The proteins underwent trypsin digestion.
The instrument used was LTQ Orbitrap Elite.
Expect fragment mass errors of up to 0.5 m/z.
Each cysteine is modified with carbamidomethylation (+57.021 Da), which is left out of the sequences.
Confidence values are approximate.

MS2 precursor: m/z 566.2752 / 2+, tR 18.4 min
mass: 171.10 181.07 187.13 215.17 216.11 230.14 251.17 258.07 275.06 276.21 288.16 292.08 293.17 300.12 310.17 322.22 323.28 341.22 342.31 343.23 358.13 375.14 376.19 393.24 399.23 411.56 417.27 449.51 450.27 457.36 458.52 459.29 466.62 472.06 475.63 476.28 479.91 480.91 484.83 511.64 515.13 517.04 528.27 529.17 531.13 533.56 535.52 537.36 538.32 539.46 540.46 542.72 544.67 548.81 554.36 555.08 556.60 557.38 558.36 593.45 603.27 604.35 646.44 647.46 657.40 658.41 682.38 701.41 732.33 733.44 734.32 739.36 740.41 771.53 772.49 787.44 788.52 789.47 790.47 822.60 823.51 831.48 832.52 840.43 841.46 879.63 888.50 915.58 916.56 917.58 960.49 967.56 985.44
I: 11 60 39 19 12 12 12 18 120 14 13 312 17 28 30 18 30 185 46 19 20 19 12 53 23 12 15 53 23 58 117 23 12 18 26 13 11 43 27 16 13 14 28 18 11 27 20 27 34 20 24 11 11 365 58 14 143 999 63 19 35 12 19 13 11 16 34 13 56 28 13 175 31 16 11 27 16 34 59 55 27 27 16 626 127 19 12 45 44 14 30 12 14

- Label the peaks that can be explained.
  310.17 is y2 +YK | 457.36 is y3 +F | 682.38 is y5 +PQ | 739.36 is y6 +G | 840.43 is y7 +T | 292.08 is b2 +YQ | 393.24 is b3 +T | 275.06 is b2-NH3 | 557.38 is prec-H2O 2+ | 740.41 is y6 isotope | 841.46 is y7 isotope

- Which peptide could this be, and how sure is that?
  YQTGPQFYK, near certain